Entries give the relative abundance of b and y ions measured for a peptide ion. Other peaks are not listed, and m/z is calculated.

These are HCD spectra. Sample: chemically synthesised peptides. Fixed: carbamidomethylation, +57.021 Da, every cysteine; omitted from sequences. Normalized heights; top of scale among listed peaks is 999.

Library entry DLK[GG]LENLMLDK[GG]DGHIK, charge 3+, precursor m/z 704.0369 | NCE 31
147.113:330 [y1] 229.118:170 [b2] 260.197:290 [y2] 397.256:70 [y3] 406.225:160 [y6(2+)] 454.277:360 [y4]
463.738:70 [y7(2+)] 471.256:839 [b3] 520.280:170 [y8(2+)] 536.279:60 [b8(2+)] 569.304:320 [y5] 584.340:90 [b4]
585.800:150 [y9(2+)] 642.342:80 [y10(2+)] 699.364:200 [y11(2+)] 713.383:150 [b5] 763.885:400 [y12(2+)] 811.442:400 [y6]
820.427:999 [y13(2+)] 827.426:150 [b6] 926.469:869 [y7] 940.510:190 [b7] 941.496:639 [y14(2+)] 1039.553:919 [y8]
1071.550:120 [b8] 1170.594:529 [y9] 1283.678:160 [y10]

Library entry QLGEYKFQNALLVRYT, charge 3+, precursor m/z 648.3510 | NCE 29
120.066:60 [y1] 242.150:150 [b2] 283.129:30 [y2] 299.171:30 [b3] 326.195:30 [y5(2+)] 382.737:20 [y6(2+)]
439.230:220 [y3] 538.298:579 [y4] 539.306:150 [y9(2+)] 590.293:50 [b10(2+)] 612.840:20 [y10(2+)] 651.382:999 [y5]
676.888:120 [y11(2+)] 758.420:210 [y12(2+)] 764.466:699 [y6] 822.941:40 [y13(2+)] 835.504:260 [y7] 851.452:609 [y14(2+)]
866.441:50 [b7] 907.994:120 [y15(2+)] 949.547:260 [y8] 1077.605:130 [y9] 1224.674:150 [y10]

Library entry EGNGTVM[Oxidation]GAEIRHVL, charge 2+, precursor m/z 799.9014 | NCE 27
231.170:100 [y2] 368.229:190 [y3] 459.183:90 [b5] 521.279:100 [y9(2+)] 524.330:350 [y4] 570.813:110 [y10(2+)]
637.414:290 [y5] 649.848:280 [y12(2+)] 684.820:669 [b13(2+)] 706.869:230 [y13(2+)] 734.354:999 [b14(2+)] 735.380:260 [y14(2+)]
766.457:350 [y6] 837.494:150 [y7] 894.516:859 [y8] 1041.551:759 [y9] 1140.619:370 [y10] 1231.574:130 [b12]

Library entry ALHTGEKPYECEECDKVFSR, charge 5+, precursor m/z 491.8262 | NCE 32
175.119:230 [y1] 185.128:60 [b2] 262.151:300 [y2] 318.695:130 [y5(2+)] 322.187:260 [b3] 376.208:60 [y6(2+)]
409.219:999 [y3] 423.235:80 [b4] 456.224:649 [y7(2+)] 499.259:160 [b9(2+)] 508.288:699 [y4] 520.745:310 [y8(2+)]
563.780:280 [b10(2+)] 573.576:50 [y13(3+)] 585.266:230 [y9(2+)] 609.299:140 [b6] 636.383:220 [y5] 643.795:150 [b11(2+)]
665.282:220 [y10(2+)] 708.317:70 [b12(2+)] 711.979:90 [y17(3+)] 729.803:70 [y11(2+)] 737.394:80 [b7] 751.410:220 [y6]
859.861:90 [y13(2+)] 911.440:90 [y7]

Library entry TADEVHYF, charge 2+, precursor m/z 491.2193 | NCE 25
166.086:30 [y1] 173.092:500 [b2] 288.119:70 [b3] 329.150:40 [y2] 405.177:10 [y6(2+)] 408.680:20 [b7(2+)]
417.162:30 [b4] 440.695:30 [y7(2+)] 466.208:160 [y3] 516.230:10 [b5] 565.277:100 [y4] 653.289:40 [b6]
694.320:100 [y5] 809.346:999 [y6] 816.352:20 [b7] 880.384:210 [y7]

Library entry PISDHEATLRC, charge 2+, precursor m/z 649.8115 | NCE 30
179.048:40 [y1] 211.144:310 [b2] 298.176:150 [b3] 335.150:90 [y2] 413.203:330 [b4] 443.714:310 [y7(2+)]
501.227:80 [y8(2+)] 544.743:999 [y9(2+)] 549.281:150 [y4] 550.262:170 [b5] 560.791:260 [b10(2+)] 601.285:390 [y10(2+)]
620.318:440 [y5] 679.305:160 [b6] 749.361:430 [y6] 886.420:450 [y7] 1001.447:170 [y8] 1088.479:779 [y9]
1201.563:80 [y10]

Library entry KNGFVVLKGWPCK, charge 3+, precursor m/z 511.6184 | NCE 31
147.113:180 [y1] 243.145:40 [b2] 300.167:40 [b3] 307.143:120 [y2] 388.200:260 [y6(2+)] 404.196:999 [y3]
443.779:30 [b8(2+)] 444.742:150 [y7(2+)] 447.235:100 [b4] 494.276:140 [y8(2+)] 543.810:160 [y9(2+)] 546.303:220 [b5]
565.329:60 [b10(2+)] 590.276:110 [y4] 617.344:310 [y10(2+)] 645.372:280 [b6] 645.855:709 [y11(2+)] 647.297:889 [y5]
758.456:180 [b7] 775.392:430 [y6] 886.551:30 [b8] 888.476:250 [y7] 943.572:20 [b9] 987.544:140 [y8]
1086.613:40 [y9]